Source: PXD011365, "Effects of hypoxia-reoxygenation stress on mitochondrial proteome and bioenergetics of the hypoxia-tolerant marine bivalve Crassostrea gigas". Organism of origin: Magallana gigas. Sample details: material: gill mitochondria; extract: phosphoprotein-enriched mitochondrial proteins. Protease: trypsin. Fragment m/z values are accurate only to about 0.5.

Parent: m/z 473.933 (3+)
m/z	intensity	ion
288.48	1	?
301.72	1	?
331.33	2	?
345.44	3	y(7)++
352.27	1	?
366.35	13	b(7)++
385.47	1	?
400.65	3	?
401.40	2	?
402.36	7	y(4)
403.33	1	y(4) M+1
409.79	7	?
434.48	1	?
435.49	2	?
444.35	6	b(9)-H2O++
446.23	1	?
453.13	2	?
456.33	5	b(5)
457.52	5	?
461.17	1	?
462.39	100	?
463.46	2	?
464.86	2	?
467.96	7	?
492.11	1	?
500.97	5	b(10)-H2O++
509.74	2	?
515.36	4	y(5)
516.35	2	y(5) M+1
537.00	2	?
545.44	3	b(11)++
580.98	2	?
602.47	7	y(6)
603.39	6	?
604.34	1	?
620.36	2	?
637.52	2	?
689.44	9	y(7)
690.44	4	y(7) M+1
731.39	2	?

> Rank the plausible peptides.
  TPIGSFQSSLAALK	confident, 99%

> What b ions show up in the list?
b5, b7 and b11.

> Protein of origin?
acetyl-CoA C-acetyltransferase (CGI_10008443, K1QD23), residues 46 to 59 (shared; other genes: 2).

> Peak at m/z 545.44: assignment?
Peak at m/z 545.44, assigned b(11)++: the first 11 residues (TPIGSFQSSLA), charge 2+.